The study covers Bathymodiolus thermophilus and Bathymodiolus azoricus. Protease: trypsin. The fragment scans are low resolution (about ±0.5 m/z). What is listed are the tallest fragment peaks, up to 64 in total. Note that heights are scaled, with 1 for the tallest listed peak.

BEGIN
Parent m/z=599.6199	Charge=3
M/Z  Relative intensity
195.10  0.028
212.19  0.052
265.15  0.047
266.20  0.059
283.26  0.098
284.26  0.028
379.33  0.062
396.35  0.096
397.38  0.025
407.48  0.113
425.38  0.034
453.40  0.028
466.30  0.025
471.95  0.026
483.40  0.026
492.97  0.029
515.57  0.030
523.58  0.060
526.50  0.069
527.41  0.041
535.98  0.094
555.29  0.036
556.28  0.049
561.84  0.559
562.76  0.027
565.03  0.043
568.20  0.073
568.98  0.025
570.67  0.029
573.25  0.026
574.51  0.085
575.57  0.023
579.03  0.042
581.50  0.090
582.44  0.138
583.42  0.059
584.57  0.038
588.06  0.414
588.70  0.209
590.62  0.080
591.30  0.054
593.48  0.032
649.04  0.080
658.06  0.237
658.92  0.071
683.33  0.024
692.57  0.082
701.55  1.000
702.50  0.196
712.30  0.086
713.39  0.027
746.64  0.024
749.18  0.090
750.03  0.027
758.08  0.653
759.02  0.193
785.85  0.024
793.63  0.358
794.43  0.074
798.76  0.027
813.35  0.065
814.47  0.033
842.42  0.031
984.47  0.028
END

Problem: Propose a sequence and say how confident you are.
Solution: NPALSEDQETGETHLR (0.99)

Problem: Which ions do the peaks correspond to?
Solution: b2 212.19 | b3-NH3 266.20 | b3 283.26 | b4-NH3 379.33 | b4 396.35 | b4 M+1 397.38 | y7(2+) or y3-H2O 407.48 | y3 425.38 | b5-NH3 466.30 | y8(2+) 471.95 | b5 483.40 | y4 526.50 | y9(2+) 535.98 | y15(3+) 561.84 | y10(2+) 593.48 | y11-H2O(2+) 649.04 | y11(2+) 658.06 | y12-H2O(2+) 692.57 | y12(2+) 701.55 | y6 712.30 | y6 M+1 713.39 | y13-H2O(2+) 749.18 | y13(2+) 758.08 | y14(2+) 793.63 | b9 984.47

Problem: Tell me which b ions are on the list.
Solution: b2, b3, b4, b5 and b9.

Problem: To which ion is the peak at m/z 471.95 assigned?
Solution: m/z: 471.95 | Ion: y8(2+) | Description: the last 8 residues (ETGETHLR), charge 2+

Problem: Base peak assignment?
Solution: The identity of the m/z 701.55 peak is y12(2+): the last 12 residues (SEDQETGETHLR), charge 2+.